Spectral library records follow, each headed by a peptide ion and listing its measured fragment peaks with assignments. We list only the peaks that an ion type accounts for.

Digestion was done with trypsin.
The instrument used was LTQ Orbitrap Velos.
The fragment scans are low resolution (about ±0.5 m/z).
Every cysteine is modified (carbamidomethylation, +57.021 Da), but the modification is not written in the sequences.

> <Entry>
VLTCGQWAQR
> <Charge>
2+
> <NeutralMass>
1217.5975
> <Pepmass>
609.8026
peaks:
(601.0 999) "prec-H2O(2+)"
(503.9 807) "y8(2+)"
(560.4 245) "y4"
(1006.5 239) "y8"
(905.5 194) "y7"
(745.4 190) "y6"
(1007.5 145) "y8 13C"
(374.3 129) "y3"
(542.3 128) "y4-H2O"
(495.0 85) "y8-H2O(2+)"
(906.4 85) "y7 13C"
(303.2 78) "y2"
(746.4 73) "y6 13C"
(561.4 62) "y4 13C"
(845.4 56) "b7"
(213.1 48) "b2"
(314.3 48) "b3"
(916.5 46) "b8"
(688.4 43) "y5"
(828.4 32) "b7-NH3"
(641.3 32) "b6-H2O"
(185.1 31) "a2"
(375.3 28) "y3 13C"
Match probability: 99%

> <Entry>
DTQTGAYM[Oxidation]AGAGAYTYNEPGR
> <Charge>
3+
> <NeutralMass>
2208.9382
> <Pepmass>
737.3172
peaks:
(836.4 999) "y7"
(941.5 910) "b18(2+)"
(329.2 886) "y3"
(503.4 881) "b5"
(999.5 748) "y8"
(572.4 745) "y5"
(819.1 706) "y15(2+)"
(933.6 590) "y18(2+)"
(883.1 533) "y17(2+)"
(606.5 498) "b13(2+)"
(458.3 462) "y4"
(574.3 453) "b6"
(446.3 444) "b4"
(1000.5 440) "y8 13C"
(597.5 417) "b13-H2O(2+)"
(837.4 416) "y7 13C"
(500.4 376) "y8(2+)"
(1211.5 323) "b13"
(562.0 270) "b12-H2O(2+)"
(1083.5 259) "b11"
Match probability: 99%

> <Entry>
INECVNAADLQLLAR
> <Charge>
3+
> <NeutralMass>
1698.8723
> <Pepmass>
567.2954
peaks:
(728.0 999) "b13(2+)"
(671.5 724) "b12(2+)"
(359.3 377) "y3"
(551.0 352) "b10(2+)"
(616.3 334) "b5"
(472.3 333) "y4"
(246.2 319) "y2"
(600.4 278) "y5"
(763.6 251) "b14(2+)"
(828.5 193) "y7"
(987.3 192) "b9"
(713.6 166) "y6"
(401.3 135) "b7(2+)"
(617.4 127) "b5 13C"
Match probability: 99%

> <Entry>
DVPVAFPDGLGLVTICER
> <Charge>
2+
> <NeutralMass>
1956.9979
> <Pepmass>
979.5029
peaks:
(872.7 999) "y16(2+)"
(1329.6 649) "y12"
(1330.6 426) "y12 13C"
(629.3 245) "b6"
(678.3 178) "y5"
(1476.7 170) "y13"
(947.5 161) "y8"
(1477.7 126) "y13 13C"
(1280.6 101) "b13"
(464.2 100) "y3 or b5-H2O"
(739.1 90) "y13(2+)"
(1547.8 79) "y14"
(482.3 78) "b5"
(777.4 71) "y6"
(630.4 70) "b6 13C"
(948.5 70) "y8 13C"
(1281.7 66) "b13 13C"
(1011.5 59) "b10"
(1494.8 57) "b15"
(1548.8 55) "y14 13C"
(1117.6 55) "y10"
(679.4 52) "y5 13C"
(1181.6 50) "b12"
(1495.7 44) "b15 13C"
(1118.6 36) "y10 13C"
(601.3 35) "a6"
(890.5 35) "y7"
(1182.7 34) "b12 13C"
(1012.4 31) "b10 13C"
(577.3 29) "y4"
(778.4 28) "y6 13C"
(1381.7 26) "b14"
(611.4 25) "b6-H2O"
(1262.7 21) "b13-H2O"
Match probability: 99%